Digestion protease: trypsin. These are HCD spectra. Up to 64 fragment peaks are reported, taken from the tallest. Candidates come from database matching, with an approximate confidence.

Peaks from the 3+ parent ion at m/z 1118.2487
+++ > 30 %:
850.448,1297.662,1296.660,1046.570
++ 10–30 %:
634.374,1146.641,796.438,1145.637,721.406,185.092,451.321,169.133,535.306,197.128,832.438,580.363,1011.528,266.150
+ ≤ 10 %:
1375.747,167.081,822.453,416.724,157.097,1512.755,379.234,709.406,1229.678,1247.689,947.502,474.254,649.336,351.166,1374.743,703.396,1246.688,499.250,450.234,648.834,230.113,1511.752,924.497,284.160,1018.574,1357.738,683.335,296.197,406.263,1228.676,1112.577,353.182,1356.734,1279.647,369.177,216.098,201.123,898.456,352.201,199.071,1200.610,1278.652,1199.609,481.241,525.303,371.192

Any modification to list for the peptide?
Yes; a TMTpro tag on the N-terminus and a TMTpro tag on K26.

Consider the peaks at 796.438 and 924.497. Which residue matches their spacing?
The residue mass of glutamine (Q) is 128.059, which matches the gap of 128.059.

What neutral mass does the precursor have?
First m/z − 1.00728, then × 3: 3351.724 Da.

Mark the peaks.
y1 +K[TMTpro] 451.321, y2 +E 580.363, y3 +E 709.406, y4 +S 796.438, y5 +Q 924.497, y6 +S 1011.528, y7 +T 1112.577, y8 +S 1199.609, y9 +P 1296.660, y9++ 648.834, y11 +SQ 1511.752, b1 +[TMTpro]-T 406.263, b2 +E 535.306, b3 +V 634.374, b4 +S 721.406, b5 +E 850.448, b6 +P 947.502, b7 +V 1046.570, b8 +V 1145.637, b9 +T 1246.688, b10 +Q 1374.743, y9-H2O 1278.652, b4-H2O 703.396, b5-H2O 832.438, b9-H2O 1228.676, b10-H2O 1356.734, a5 822.453, a7 1018.574, internal-PS-CO 157.097, internal-PS-H2O 167.081, internal-PV-CO 169.133, internal-PS 185.092, internal-PV 197.128, internal-VT 201.123, internal-SQ 216.098, internal-TQ 230.113, internal-PSV-H2O 266.150, internal-PSV 284.160, internal-PVV 296.197, internal-PSPS 369.177, internal-SPSV 371.192, internal-PSVSQ 499.250, internal-PVVTQ 525.303, y9++ iso1 649.336, b8 iso1 1146.641, y8 iso1 1200.610, b9-H2O iso1 1229.678, b9 iso1 1247.689, y9-H2O iso1 1279.647, y9 iso1 1297.662, b10-H2O iso1 1357.738, b10 iso1 1375.747, y11 iso1 1512.755

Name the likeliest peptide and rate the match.
[TMTpro]-TEVSEPVVTQPSPSVSQPSTSQSEEK[TMTpro] (prob. 99%)

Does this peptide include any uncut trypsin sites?
No missed sites.

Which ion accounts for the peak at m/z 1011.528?
For m/z 1011.528, the assignment is y6: the last 6 residues (SQSEEK), charge 1+.

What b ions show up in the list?
b1, b2, b3, b4, b5, b6, b7, b8, b9 and b10.

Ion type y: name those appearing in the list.
y1, y2, y3, y4, y5, y6, y7, y8, y9 and y11.